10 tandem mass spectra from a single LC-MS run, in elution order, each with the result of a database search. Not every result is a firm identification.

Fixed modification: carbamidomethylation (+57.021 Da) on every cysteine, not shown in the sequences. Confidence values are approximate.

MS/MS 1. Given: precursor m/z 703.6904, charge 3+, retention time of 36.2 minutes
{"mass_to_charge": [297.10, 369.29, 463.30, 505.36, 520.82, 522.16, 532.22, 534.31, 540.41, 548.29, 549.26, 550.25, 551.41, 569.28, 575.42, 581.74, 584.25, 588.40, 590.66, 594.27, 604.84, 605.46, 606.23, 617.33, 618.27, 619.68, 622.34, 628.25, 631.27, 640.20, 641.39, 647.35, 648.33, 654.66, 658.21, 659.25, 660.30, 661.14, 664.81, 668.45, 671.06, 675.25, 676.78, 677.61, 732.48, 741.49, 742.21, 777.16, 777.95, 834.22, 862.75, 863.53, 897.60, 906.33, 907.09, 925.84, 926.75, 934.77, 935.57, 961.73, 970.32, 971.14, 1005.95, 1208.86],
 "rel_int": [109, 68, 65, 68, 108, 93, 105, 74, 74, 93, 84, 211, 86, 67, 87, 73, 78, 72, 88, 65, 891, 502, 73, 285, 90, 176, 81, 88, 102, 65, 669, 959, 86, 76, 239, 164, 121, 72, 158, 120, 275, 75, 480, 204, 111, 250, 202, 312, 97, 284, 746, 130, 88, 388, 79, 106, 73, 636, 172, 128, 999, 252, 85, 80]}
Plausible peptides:
#1 VAAGSGNAEN(+0.98)GQLQHVTLVDK (prob. 70%)
Identified fragments:
* 575.42 = y5
* 581.74 = y10-H2O^2
* 590.66 = y10^2
* 619.68 = y11^2
* 628.25 = b8
* 647.35 = y19^3
* 671.06 = y20^3
* 676.78 = y12^2
* 741.49 = y13^2
* 777.16 = y14^2
* 834.22 = y15^2
* 862.75 = y16^2
* 906.33 = y17^2
* 934.77 = y18^2
* 970.32 = y19^2
* 1005.95 = y20^2

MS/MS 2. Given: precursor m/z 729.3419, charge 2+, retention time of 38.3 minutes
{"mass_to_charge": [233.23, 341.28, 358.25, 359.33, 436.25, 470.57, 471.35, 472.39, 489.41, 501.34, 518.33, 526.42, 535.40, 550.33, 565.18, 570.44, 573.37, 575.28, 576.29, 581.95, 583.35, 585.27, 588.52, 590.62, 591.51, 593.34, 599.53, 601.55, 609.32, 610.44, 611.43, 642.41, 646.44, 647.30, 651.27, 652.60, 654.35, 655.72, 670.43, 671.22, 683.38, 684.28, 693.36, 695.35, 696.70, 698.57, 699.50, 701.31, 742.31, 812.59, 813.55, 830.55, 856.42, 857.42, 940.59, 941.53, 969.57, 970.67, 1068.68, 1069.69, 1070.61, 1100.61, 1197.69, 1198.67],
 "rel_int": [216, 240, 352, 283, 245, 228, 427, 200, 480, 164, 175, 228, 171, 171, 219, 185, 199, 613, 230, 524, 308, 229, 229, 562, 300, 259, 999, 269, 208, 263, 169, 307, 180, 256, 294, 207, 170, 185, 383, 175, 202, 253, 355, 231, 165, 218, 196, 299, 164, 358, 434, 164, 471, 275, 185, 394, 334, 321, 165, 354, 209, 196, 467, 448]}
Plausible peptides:
#1 LSDATIDAAYGGM(+15.99)R via the M+1 peak (prob. 75%)
Identified fragments:
* 436.25 = y4
* 573.37 = a6
* 583.35 = b6-H2O
* 599.53 = y5
* 601.55 = b6
* 670.43 = y6
* 698.57 = b7-H2O
* 856.42 = y8
* 857.42 = y8 iso1
* 969.57 = y9

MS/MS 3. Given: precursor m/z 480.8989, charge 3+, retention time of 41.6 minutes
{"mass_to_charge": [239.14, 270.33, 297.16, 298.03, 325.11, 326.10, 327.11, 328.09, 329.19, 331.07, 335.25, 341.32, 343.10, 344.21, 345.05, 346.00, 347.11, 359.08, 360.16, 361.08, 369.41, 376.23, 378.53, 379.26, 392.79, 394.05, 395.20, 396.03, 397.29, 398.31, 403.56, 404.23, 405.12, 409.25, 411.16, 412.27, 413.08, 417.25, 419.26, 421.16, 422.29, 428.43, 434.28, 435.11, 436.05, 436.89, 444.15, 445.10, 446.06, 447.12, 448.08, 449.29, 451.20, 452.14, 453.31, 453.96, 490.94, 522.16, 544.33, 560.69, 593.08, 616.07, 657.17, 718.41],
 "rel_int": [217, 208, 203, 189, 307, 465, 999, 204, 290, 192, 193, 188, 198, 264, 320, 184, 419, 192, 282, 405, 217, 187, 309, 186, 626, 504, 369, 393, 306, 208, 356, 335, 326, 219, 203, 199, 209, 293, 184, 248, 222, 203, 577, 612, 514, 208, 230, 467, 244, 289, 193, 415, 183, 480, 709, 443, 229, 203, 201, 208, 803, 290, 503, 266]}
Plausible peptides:
#1 (+27.99)-IDHKFDLM(+15.99)YSK (prob. 75%)
Identified fragments:
* 329.19 = y5^2
* 335.25 = b5^2
* 392.79 = b6^2
* 394.05 = b3
* 397.29 = y3
* 449.29 = b7^2
* 522.16 = b4
* 544.33 = y4
* 593.08 = y9^2
* 657.17 = y5

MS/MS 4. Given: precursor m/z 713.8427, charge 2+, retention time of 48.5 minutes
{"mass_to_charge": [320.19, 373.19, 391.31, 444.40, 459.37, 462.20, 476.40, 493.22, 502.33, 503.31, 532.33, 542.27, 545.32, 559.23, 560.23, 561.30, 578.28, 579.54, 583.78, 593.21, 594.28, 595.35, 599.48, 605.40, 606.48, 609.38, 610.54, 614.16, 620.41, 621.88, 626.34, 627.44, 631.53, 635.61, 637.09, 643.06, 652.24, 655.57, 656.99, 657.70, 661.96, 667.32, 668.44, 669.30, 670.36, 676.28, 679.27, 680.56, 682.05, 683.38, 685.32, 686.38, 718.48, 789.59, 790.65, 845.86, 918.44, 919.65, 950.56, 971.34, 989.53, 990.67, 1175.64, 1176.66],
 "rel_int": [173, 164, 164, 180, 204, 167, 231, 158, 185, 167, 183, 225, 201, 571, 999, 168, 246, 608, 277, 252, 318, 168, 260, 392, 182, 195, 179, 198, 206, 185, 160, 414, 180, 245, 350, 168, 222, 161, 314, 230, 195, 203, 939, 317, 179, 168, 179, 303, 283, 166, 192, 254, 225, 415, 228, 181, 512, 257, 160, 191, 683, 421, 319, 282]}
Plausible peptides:
#1 YSSVAEALEEAEK via the M+1 peak (prob. 99%)
Intensity explained: 26%; Backbone bonds with an ion: 7 of 12
Identified fragments:
* 320.19 = b3-H2O
* 476.40 = y4
* 605.40 = y5
* 606.48 = y5 iso1
* 637.09 = b6
* 718.48 = y6
* 789.59 = y7
* 790.65 = y7 iso1
* 918.44 = y8
* 950.56 = b9
* 989.53 = y9
* 990.67 = y9 iso1
* 1175.64 = y11
* 1176.66 = y11 iso1

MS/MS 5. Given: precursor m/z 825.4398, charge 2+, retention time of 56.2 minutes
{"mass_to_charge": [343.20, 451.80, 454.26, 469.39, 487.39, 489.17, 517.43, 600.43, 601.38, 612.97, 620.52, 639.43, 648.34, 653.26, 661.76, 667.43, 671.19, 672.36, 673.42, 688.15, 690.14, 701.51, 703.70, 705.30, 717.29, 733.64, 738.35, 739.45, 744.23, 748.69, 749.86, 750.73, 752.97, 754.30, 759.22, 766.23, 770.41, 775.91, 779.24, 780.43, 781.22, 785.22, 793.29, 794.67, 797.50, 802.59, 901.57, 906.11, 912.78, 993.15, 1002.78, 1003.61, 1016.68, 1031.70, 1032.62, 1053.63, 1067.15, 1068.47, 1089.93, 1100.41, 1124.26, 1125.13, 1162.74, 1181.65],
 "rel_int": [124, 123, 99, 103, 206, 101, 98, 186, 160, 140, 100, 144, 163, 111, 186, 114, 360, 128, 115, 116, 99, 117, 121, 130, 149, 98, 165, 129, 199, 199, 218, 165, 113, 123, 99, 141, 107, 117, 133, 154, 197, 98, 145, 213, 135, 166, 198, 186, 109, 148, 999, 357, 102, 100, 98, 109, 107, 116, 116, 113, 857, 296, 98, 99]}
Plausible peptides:
#1 TSEELSTVTTILAQR via the M+1 peak (prob. 99%)
Intensity explained: 22%; Backbone bonds with an ion: 6 of 14
Identified fragments:
* 469.39 = y4-H2O
* 487.39 = y4
* 600.43 = y5
* 701.51 = y6
* 802.59 = y7
* 901.57 = y8
* 1002.78 = y9
* 1003.61 = y9 iso1
* 1162.74 = b11

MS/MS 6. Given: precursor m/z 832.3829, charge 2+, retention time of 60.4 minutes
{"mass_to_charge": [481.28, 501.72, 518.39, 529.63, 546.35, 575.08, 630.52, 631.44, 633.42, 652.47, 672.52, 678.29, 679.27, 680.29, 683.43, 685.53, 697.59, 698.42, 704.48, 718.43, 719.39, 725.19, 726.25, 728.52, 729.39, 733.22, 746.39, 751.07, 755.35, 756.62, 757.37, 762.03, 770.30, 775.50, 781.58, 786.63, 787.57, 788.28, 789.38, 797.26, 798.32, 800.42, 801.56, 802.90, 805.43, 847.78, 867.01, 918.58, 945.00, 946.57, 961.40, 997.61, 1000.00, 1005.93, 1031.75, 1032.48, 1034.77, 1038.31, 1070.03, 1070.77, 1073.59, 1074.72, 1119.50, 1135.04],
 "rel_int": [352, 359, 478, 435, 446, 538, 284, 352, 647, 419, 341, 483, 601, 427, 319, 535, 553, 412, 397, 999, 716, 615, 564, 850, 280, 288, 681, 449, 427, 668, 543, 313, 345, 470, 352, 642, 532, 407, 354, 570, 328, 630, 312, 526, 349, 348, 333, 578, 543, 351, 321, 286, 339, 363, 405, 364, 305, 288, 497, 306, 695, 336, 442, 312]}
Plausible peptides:
#1 (+27.99)-NAGCDSLAESLGNLSK (prob. 75%)
Identified fragments:
* 518.39 = y5
* 631.44 = y6
* 697.59 = y13^2
* 718.43 = y7
* 746.39 = b7
* 918.58 = y9
* 1031.75 = y10

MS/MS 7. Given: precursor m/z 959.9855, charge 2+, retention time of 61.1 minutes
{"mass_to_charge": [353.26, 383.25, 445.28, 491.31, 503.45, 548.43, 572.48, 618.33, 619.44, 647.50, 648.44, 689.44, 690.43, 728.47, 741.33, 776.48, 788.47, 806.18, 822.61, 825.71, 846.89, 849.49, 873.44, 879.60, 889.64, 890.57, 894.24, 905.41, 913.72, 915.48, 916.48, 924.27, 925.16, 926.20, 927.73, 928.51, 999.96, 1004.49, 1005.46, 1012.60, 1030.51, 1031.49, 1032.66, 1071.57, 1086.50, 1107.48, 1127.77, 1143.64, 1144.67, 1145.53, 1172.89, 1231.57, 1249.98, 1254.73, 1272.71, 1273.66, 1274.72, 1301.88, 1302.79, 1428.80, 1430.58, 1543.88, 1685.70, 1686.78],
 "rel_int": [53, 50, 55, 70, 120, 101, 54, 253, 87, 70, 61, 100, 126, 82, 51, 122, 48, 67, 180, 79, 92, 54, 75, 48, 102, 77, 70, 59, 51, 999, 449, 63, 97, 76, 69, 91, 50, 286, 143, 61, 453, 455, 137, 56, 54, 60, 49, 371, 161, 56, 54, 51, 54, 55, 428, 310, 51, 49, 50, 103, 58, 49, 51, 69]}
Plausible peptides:
#1 YIVDGVEIDPEAN(+0.98)GVLSK (prob. 98%)
Intensity explained: 62%; Backbone bonds with an ion: 11 of 17
Identified fragments:
* 491.31 = b4
* 503.45 = y5
* 548.43 = b5
* 572.48 = y11^2
* 618.33 = y6
* 647.50 = b6
* 689.44 = y7
* 776.48 = b7
* 889.64 = b8
* 915.48 = y9
* 916.48 = y9 iso1
* 1004.49 = b9
* 1005.46 = b9 iso1
* 1012.60 = y10-H2O
* 1030.51 = y10
* 1143.64 = y11
* 1144.67 = y11 iso1
* 1254.73 = y12-H2O
* 1272.71 = y12
* 1273.66 = y12 iso1
* 1301.88 = b12
* 1302.79 = b12 iso1
* 1428.80 = y14
* 1543.88 = y15
* 1685.70 = b16

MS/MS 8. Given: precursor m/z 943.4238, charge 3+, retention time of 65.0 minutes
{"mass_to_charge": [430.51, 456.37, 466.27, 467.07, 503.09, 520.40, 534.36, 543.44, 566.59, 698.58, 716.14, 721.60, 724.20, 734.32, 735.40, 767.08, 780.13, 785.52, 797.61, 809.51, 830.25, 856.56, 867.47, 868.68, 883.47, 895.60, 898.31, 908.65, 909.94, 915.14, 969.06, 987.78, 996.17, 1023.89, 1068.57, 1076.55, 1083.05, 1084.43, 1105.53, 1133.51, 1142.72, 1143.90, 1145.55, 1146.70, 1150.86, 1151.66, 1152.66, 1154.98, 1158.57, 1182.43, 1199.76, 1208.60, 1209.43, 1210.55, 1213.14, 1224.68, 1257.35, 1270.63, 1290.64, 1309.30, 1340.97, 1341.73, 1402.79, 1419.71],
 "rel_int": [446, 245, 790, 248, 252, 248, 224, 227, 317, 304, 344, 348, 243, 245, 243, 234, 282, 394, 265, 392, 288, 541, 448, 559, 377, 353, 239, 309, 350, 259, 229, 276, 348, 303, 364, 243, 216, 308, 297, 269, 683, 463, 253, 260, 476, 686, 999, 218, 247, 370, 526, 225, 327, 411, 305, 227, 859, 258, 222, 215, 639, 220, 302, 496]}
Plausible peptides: unassigned

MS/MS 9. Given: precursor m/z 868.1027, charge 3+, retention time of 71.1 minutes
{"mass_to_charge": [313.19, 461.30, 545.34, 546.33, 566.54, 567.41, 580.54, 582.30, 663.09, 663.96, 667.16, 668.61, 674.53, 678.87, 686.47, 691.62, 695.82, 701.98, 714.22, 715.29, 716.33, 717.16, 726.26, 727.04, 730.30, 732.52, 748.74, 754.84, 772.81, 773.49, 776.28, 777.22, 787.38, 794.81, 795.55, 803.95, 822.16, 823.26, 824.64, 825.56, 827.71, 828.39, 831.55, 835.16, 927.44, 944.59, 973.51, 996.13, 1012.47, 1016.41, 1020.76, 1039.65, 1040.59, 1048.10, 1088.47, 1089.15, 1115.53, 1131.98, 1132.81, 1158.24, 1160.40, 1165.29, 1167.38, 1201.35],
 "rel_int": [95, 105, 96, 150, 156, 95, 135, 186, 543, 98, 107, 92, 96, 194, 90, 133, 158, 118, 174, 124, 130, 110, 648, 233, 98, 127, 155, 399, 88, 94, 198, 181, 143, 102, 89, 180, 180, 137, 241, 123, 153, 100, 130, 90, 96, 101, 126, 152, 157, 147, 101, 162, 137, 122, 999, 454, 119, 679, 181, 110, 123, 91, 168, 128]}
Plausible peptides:
#1 (+27.99)-GLAASPGAAVGQIVFDADSAKEWSAR (prob. 30%)
Identified fragments:
* 582.30 = b7
* 754.84 = y22^3
* 776.28 = y6
* 835.16 = b18^2
* 1039.65 = y20^2
* 1088.47 = y21^2
* 1131.98 = y22^2
* 1167.38 = y23^2

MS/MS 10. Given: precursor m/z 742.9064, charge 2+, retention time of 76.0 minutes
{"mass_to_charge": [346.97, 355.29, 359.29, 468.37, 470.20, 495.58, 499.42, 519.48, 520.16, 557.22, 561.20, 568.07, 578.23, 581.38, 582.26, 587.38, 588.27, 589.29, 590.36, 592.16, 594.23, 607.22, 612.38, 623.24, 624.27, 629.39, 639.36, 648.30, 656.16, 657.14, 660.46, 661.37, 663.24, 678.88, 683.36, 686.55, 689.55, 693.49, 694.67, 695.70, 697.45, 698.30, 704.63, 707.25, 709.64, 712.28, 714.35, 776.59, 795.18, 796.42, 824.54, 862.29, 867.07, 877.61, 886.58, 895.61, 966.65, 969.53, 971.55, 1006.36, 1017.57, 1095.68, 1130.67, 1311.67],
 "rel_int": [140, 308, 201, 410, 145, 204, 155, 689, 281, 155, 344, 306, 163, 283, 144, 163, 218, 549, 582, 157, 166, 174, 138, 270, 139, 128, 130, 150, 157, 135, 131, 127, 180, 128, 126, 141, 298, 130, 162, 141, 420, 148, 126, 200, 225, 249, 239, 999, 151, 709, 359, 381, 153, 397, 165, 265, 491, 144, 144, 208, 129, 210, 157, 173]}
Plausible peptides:
#1 (+27.99)-AVGVILQSVAEQSR (prob. 90%)
Intensity explained: 41%; Backbone bonds with an ion: 9 of 13
Identified fragments:
* 355.29 = b4
* 468.37 = b5
* 519.48 = y4
* 581.38 = b6
* 582.26 = b6 iso1
* 590.36 = y5
* 689.55 = y6
* 693.49 = y13^2
* 709.64 = b7
* 776.59 = y7
* 796.42 = b8
* 877.61 = b9-H2O
* 895.61 = b9
* 966.65 = b10
* 1017.57 = y9
* 1095.68 = b11
* 1130.67 = y10

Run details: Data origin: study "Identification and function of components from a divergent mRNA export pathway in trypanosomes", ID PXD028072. Sample from Trypanosoma cruzi Dm28c. The study looks for protein interactors of the mRNA export factors TcSub2 and TceIF4AIII in Trypanosoma cruzi, to find new parts of the trypanosome mRNA maturation and export machinery. Each bait purification is paired with a wild-type control purification. Digestion was done with trypsin. Spectra from LTQ Orbitrap XL ETD. MS2 resolution: low (0.5 m/z tolerance).